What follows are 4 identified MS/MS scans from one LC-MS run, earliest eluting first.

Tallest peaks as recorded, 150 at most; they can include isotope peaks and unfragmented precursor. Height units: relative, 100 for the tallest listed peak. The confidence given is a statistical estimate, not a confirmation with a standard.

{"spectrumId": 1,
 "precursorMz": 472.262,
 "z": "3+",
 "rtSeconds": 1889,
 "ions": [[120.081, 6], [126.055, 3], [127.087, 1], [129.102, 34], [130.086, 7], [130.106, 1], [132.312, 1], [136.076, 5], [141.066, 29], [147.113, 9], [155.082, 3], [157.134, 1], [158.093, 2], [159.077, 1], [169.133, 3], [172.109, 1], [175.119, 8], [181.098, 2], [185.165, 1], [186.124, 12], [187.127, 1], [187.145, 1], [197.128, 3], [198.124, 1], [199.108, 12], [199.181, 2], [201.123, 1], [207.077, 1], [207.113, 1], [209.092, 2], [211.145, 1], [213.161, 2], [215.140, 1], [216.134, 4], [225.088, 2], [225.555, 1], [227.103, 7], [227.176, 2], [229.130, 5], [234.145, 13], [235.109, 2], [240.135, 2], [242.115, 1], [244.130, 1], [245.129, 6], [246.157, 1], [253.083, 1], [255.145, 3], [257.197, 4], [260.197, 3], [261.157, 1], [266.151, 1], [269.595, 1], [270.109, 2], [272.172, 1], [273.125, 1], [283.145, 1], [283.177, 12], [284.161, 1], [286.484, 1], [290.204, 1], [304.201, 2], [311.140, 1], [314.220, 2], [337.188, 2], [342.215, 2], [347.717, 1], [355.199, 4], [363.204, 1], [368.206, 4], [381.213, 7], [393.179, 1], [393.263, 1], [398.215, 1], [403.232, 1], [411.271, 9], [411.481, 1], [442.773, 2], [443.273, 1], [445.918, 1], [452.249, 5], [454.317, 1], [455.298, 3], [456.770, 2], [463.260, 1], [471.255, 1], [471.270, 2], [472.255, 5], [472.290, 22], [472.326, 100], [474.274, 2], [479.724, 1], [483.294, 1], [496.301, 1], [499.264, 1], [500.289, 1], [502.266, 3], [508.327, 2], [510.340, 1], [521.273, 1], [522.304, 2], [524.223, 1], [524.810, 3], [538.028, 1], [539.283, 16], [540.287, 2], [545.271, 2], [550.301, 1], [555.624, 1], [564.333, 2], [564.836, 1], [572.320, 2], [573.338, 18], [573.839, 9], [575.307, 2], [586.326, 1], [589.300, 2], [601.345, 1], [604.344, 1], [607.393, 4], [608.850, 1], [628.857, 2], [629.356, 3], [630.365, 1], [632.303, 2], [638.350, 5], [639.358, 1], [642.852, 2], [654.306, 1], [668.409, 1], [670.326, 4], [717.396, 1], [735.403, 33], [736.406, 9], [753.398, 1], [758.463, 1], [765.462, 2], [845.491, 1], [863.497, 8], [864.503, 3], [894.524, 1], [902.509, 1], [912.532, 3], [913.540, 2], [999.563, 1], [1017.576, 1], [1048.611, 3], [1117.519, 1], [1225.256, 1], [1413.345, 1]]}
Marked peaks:
y1 +K	147.113
y2 +S	234.145
y3 +F	381.213
y4 +A	452.249
y5 +S	539.283
y6 +V	638.350
y7 +P	735.403
y7++	368.206
y8 +K	863.497
y9++ +K	496.301
y10 +G	1048.611
y10++	524.810
y11++ +P	573.338
b1 +(+43.01)-P	141.066
b2 +E	270.109
y1-H2O	129.102
y1-NH3	130.086
y2-H2O	216.134
y3-H2O	363.204
y5-H2O	521.273
y7-H2O	717.396
y8-H2O	845.491
y11-H2O++	564.333
y12-H2O++	628.857
a2	242.115
int PG-CO	127.087
int PG	155.082
int SA	159.077
int PV-CO	169.133
int GK	186.124
int PV	197.128
int EP-CO	199.108
int FS-CO	207.113
int EP-H2O	209.092
int EP	227.103
int FS	235.109
int KK	257.197
int PVS-H2O	266.151
int PGK	283.177
int PVS	284.161
int GKK	314.220
int PVSA	355.199
int SAFS	393.179
int PGKK	411.271
int PVSAF	502.266
int PGKKP	508.327
int PVSAFS	589.300
int PGKKPV	607.393
F immonium	120.081
y1-H2O 13C	130.106
int GK 13C	187.127
y5 13C	540.287
y11-H2O++ 13C	564.836
y11++ 13C	573.839
y12-H2O++ 13C	629.356
y6 13C	639.358
y7 13C	736.406
y8 13C	864.503
Top candidate: (+43.01)-PEPGKKPVSAFSK
How sure: confident
Lower-ranked matches: none

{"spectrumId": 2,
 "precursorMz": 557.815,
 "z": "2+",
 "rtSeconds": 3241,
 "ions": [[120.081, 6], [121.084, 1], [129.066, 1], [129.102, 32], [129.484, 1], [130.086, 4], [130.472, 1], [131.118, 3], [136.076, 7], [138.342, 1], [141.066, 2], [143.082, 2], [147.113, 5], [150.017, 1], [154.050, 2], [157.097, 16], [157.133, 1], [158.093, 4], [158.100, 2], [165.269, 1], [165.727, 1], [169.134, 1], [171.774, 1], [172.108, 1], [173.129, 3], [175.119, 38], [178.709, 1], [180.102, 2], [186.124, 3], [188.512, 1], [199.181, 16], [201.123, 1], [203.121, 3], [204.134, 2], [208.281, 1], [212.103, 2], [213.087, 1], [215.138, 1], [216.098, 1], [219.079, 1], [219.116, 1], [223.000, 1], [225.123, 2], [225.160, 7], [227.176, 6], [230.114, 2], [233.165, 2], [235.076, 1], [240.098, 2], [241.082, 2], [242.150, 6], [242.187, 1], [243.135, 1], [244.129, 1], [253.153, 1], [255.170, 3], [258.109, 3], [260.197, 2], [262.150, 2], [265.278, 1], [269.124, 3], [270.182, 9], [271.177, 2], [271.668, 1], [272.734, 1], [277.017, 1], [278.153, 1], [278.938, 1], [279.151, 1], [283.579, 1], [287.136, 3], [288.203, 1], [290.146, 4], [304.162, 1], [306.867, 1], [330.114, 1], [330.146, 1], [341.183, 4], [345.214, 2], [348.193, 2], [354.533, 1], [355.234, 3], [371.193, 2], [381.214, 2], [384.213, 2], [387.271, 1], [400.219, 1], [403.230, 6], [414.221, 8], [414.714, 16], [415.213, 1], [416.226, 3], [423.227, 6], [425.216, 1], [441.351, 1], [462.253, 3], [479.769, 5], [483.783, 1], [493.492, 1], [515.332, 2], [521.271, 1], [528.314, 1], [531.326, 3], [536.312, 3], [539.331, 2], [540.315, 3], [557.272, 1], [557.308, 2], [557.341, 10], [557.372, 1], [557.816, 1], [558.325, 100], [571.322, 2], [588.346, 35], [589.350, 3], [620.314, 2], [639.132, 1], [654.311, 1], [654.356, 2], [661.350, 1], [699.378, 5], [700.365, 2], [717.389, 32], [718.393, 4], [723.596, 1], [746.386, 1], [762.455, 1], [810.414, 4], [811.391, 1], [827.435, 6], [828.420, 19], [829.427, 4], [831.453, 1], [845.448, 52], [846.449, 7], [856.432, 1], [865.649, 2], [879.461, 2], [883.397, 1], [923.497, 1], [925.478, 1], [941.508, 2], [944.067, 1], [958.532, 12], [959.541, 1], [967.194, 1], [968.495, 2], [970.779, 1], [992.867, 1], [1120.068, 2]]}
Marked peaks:
y1 +R	175.119
y2 +D	290.146
y3 +L	403.230
y4 +K	531.326
y5 +G	588.346
y6 +E	717.389
y7 +Q	845.448
y7++	423.227
y8 +I	958.532
y8++	479.769
b1 +(+43.01)-L	157.097
b2 +I	270.182
y1-NH3	158.093
y5-NH3	571.322
y6-H2O	699.378
y6-NH3	700.365
y7-H2O	827.435
y7-NH3	828.420
y7-H2O++	414.221
y7-NH3++	414.714
y8-NH3	941.508
b3-NH3	381.214
b6-NH3++	348.193
a1	129.102
a2	242.187
prec++	557.816
int GK	186.124
int QE-CO	230.114
int QE-H2O	240.098
int IQ	242.150
int QE	258.109
int IQE	371.193
b1 13C	158.100
y7-NH3++ 13C	415.213
y5 13C	589.350
y6 13C	718.393
y7-NH3 13C	829.427
y7 13C	846.449
y8 13C	959.541
Top candidate: (+43.01)-LIQEGKLDR
How sure: confident
Lower-ranked matches: none

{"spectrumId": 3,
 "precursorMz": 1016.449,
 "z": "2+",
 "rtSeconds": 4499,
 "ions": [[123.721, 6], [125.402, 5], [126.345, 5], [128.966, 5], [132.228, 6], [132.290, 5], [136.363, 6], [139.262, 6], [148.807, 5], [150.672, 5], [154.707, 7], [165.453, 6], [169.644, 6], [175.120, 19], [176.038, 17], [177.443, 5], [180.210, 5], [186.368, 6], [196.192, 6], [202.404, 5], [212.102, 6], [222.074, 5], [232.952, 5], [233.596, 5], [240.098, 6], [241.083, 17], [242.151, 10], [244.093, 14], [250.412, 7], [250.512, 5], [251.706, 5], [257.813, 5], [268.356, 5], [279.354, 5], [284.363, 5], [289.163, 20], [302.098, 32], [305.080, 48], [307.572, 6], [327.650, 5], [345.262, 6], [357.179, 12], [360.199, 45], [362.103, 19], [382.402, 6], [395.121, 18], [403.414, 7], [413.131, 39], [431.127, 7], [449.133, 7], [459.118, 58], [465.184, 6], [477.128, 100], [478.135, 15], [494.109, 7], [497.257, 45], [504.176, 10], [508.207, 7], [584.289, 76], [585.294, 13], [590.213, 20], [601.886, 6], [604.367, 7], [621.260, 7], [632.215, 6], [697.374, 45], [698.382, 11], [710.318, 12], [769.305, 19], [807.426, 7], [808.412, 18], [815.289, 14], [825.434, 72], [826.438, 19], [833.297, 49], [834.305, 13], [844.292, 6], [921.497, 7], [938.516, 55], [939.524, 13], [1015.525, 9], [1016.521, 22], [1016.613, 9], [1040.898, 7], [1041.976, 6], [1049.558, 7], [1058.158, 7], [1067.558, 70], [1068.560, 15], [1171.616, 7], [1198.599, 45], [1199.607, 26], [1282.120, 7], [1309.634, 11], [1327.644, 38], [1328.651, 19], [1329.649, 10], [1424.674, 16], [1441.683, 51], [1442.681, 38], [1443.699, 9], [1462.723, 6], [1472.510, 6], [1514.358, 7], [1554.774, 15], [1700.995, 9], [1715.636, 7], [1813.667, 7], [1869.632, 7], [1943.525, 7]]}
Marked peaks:
y5	584.289
y6 +L	697.374
y7 +Q	825.434
y8 +I	938.516
y9 +E	1067.558
y10 +M	1198.599
y11 +E	1327.644
y12 +N	1441.683
y13 +L	1554.774
y7-H2O	807.426
y7-NH3	808.412
y8-NH3	921.497
y9-H2O	1049.558
y11-H2O	1309.634
y12-NH3	1424.674
int LNE	357.179
y5 13C	585.294
y6 13C	698.382
y7 13C	826.438
y8 13C	939.524
y9 13C	1068.560
y10 13C	1199.607
y11 13C	1328.651
y11 13C2	1329.649
y12 13C	1442.681
Top candidate: METDLNEMEIQLDHANK with an M+1 precursor
How sure: fairly confident
Lower-ranked matches: none

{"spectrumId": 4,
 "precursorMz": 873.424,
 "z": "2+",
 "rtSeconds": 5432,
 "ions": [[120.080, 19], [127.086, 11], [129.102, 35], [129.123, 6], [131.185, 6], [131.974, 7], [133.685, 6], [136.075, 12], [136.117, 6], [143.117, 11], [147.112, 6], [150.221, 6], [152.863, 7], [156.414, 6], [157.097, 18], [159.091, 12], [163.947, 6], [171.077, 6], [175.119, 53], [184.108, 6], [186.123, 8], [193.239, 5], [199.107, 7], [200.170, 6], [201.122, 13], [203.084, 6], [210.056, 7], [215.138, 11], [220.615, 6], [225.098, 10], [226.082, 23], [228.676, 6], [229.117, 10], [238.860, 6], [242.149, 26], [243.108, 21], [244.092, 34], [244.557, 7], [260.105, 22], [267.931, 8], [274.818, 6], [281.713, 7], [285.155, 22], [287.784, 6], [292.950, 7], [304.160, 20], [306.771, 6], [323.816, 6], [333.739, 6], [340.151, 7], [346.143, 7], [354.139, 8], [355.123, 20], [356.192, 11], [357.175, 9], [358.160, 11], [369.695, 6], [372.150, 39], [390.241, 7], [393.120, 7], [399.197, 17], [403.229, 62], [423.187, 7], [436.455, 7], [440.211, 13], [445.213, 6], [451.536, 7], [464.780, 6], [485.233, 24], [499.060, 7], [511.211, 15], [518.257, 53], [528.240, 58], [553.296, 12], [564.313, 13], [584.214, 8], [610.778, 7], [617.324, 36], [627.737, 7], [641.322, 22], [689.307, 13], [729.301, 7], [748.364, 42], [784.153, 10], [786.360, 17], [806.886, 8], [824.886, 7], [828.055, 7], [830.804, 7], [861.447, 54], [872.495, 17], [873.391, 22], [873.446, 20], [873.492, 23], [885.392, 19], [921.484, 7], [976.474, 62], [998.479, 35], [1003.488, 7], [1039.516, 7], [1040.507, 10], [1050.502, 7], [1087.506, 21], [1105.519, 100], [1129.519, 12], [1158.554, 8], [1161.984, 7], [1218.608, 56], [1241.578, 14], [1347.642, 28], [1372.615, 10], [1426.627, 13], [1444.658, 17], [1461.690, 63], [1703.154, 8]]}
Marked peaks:
y1 +R	175.119
y2 +E	304.160
y3 +V	403.229
y4 +D	518.257
y5 +V	617.324
y6 +M	748.364
y7 +L	861.447
y8 +D	976.474
y9 +E	1105.519
y10 +I	1218.608
y11 +E	1347.642
y12 +N	1461.690
b1 +(+43.01)-L	157.097
b2 +Q	285.155
b3 +N	399.197
b4 +E	528.240
b5 +I	641.322
b7 +ED	885.392
b8 +L	998.479
b9 +M	1129.519
y9-H2O	1087.506
y12-NH3	1444.658
b4-NH3	511.211
a1	129.102
int DL-CO	201.122
int NE-H2O	226.082
int DL	229.117
int QN	243.108
int NE	244.092
int IED-H2O	340.151
int MVD	346.143
int QNE-H2O	354.139
int NEI	357.175
int IED	358.160
int QNE	372.150
int MVDV	445.213
int QNEI	485.233
Top candidate: (+43.01)-LQNEIEDLMVDVER
How sure: confident
Lower-ranked matches: none

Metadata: organism=Homo sapiens. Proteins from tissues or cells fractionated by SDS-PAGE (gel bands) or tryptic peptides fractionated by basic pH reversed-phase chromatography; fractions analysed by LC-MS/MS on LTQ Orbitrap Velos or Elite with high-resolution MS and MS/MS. The sample: clinical group: histologically normal; time: fetal; material: heart; extract: basic reversed-phase peptide fractionation; method: basic reversed-phase fractionation, LTQ Orbitrap Elite; fraction: 23. Protease: trypsin. Fragmentation: HCD.